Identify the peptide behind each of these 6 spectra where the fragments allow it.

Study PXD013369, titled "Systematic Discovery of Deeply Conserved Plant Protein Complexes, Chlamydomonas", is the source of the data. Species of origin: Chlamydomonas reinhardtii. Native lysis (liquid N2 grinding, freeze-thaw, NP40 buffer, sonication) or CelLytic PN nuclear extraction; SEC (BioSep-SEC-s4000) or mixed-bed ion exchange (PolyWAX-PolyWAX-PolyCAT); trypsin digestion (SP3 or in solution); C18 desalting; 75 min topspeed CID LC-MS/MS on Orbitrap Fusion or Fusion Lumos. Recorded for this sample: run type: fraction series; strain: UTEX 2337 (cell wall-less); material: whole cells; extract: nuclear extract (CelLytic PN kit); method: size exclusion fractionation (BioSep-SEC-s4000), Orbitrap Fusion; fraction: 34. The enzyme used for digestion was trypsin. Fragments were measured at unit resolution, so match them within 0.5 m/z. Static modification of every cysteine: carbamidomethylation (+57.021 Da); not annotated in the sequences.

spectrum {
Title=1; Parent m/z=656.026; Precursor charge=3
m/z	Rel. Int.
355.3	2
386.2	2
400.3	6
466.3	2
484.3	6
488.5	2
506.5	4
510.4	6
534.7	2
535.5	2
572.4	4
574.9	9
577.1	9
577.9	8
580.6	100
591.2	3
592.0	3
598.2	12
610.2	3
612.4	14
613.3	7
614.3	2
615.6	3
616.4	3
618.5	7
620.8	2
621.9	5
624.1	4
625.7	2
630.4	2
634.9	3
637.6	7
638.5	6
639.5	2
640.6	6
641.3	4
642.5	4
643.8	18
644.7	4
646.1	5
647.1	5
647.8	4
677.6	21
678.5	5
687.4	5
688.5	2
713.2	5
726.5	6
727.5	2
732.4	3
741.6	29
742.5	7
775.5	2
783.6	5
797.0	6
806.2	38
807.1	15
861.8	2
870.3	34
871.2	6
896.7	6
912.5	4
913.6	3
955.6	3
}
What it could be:
1. LIKEGAPGTSVSVNPDKPR picked at isotope +1: 0.98
Calculated monoisotopic mass: 1964.0691 Da
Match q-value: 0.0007
Protein's organism: Chlamydomonas reinhardtii
Fragment annotation: 400.3 y3, 726.5 y6, 912.5 y8, 741.6 y15(2+), 806.2 y16(2+), 870.3 y17(2+), 580.6 y17(3+), 484.3 b4, 612.4 y5 or b6, 677.6 b14(2+) or y13(2+), 727.5 y6 iso1, 913.6 y8 iso1

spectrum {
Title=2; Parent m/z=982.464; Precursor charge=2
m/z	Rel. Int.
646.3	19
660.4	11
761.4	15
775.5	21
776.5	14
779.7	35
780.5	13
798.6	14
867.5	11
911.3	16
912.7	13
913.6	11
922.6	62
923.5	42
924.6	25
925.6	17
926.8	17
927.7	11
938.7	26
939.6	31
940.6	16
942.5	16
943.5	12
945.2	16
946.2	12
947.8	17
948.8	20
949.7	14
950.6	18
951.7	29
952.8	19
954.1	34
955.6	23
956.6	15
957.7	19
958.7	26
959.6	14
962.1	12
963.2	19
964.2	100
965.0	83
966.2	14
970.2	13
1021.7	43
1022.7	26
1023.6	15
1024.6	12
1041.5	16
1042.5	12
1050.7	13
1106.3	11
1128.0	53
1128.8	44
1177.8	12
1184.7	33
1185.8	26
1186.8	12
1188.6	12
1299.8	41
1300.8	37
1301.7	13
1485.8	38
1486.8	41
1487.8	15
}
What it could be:
1. EGYQWDYVFDWTILK picked at isotope +1: 0.99
Calculated monoisotopic mass: 1961.9200 Da
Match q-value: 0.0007
Fragment annotation: 660.4 y5, 775.5 y6, 922.6 y7, 1021.7 y8, 1184.7 y9, 1299.8 y10, 1485.8 y11, 942.5 b7, 1041.5 b8, 1188.6 b9, 646.3 b5-18, 761.4 b6-18, 776.5 y6 iso1, 923.5 y7 iso1, 943.5 b7 iso1, 1022.7 y8 iso1, 1042.5 b8 iso1, 1185.8 y9 iso1, 1300.8 y10 iso1, 1486.8 y11 iso1

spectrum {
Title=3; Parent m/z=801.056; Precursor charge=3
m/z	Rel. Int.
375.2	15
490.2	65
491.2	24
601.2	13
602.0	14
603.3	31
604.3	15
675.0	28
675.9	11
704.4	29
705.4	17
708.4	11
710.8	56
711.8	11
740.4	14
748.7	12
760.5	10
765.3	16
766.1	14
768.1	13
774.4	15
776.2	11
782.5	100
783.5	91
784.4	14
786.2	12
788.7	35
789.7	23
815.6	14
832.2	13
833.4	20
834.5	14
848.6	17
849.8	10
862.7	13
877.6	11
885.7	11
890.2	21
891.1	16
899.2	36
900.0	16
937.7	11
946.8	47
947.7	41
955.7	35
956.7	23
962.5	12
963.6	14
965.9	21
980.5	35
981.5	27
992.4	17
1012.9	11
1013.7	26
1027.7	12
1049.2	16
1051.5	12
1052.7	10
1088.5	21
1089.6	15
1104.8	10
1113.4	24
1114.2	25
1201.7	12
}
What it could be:
1. DLTKDESEAVLFAFETLDAER picked at isotope +2: 0.99
Calculated monoisotopic mass: 2398.1540 Da
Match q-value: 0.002
Protein's organism: Chlamydomonas reinhardtii
Fragment annotation: 375.2 y3, 490.2 y4, 603.3 y5, 704.4 y6, 833.4 y7, 980.5 y8, 1051.5 y9, 1088.5 b10, 1201.7 b11, 601.2 b11(2+), 675.0 b12(2+), 710.8 b13(2+), 848.6 b15(2+), 899.2 b16(2+), 955.7 b17(2+), 1113.4 b20(2+), 962.5 y8-18 or y17-18(2+), 491.2 y4 iso1, 604.3 y5 iso1, 981.5 y8 iso1, 1052.7 y9 iso1, 1089.6 b10 iso1

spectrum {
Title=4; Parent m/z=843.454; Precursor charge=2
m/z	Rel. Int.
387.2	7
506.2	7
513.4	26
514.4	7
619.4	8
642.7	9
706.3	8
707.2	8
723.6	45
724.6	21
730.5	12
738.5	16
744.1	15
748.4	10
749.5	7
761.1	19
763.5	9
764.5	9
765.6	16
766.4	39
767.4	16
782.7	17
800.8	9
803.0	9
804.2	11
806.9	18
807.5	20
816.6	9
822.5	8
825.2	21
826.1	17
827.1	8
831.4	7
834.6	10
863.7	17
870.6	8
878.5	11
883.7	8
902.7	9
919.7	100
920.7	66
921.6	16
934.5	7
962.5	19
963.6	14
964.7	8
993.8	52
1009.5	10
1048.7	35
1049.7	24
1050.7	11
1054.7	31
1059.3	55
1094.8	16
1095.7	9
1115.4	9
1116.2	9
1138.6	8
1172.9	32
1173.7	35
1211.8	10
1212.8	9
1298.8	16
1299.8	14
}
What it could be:
1. CIISYEPVPLPGLAR picked at isotope +1: 0.99
Calculated monoisotopic mass: 1683.9018 Da
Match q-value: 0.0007
Protein's organism: Chlamydomonas reinhardtii
Fragment annotation: 513.4 y5, 723.6 y7, 822.5 y8, 919.7 y9, 1048.7 y10, 1211.8 y11, 1298.8 y12, 387.2 b3, 766.4 b6, 962.5 b8, 619.4 b5-18, 748.4 b6-18, 934.5 a8, 514.4 y5 iso1, 724.6 y7 iso1, 767.4 b6 iso1, 920.7 y9 iso1, 963.6 b8 iso1, 1049.7 y10 iso1, 1212.8 y11 iso1, 1299.8 y12 iso1

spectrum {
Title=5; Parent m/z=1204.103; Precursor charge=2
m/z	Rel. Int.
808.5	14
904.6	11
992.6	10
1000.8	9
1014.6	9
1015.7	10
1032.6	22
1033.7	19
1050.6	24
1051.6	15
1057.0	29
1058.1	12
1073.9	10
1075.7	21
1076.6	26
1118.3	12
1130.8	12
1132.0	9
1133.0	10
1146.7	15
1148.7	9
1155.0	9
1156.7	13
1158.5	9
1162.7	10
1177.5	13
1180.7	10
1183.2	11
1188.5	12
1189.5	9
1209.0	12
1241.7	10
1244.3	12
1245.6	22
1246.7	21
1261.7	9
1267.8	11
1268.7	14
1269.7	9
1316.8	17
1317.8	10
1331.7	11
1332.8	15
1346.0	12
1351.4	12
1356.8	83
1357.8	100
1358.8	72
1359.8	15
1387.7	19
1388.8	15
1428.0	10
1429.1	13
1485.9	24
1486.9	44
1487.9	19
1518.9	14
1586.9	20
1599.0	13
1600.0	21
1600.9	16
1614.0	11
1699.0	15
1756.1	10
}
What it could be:
1. TAASSYQVLEPLAGGGCALVQWK picked at isotope +1: 0.90
Calculated monoisotopic mass: 2405.2049 Da
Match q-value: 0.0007
Protein's organism: Chlamydomonas reinhardtii
Fragment annotation: 1075.7 y10, 1146.7 y11, 1356.8 y13, 1485.9 y14, 1599.0 y15, 808.5 b8, 1050.6 b10, 1331.7 b13, 1032.6 b10-18, 904.6 y7 or b9-17, 1051.6 b10 iso1

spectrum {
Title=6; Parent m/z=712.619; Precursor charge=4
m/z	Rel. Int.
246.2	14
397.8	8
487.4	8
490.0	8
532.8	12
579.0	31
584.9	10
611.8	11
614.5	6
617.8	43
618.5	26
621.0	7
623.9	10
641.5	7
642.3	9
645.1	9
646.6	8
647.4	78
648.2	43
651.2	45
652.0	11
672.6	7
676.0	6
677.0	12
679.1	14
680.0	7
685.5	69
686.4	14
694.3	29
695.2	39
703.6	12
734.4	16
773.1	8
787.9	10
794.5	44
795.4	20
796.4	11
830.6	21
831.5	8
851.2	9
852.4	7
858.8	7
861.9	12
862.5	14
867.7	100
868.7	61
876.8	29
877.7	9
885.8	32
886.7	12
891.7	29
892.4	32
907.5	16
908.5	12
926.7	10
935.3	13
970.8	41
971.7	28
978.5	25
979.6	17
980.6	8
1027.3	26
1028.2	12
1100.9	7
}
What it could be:
1. GHILNVGHGVVQGTPESSVALFCQLAR picked at isotope +1: 0.70
2. GHILN[Deamidated]VGHGVVQGTPESSVALFCQLAR: 0.20
Protein's organism: Chlamydomonas reinhardtii
Fragment annotation (top candidate): 246.2 y2, 487.4 y4, 647.4 y5, 794.5 y6, 397.8 y6(2+), 907.5 y7, 978.5 y8, 685.5 b14(2+), 532.8 b16(3+), 885.8 b18(2+), 935.3 b19(2+), 623.9 b19(3+), 970.8 b20(2+), 1027.3 b21(2+), 1100.9 b22(2+), 891.7 b26(3+), 876.8 b18-18(2+), 490.0 y8(2+) or b15(3+), 795.4 y6 iso1, 908.5 y7 iso1, 979.6 y8 iso1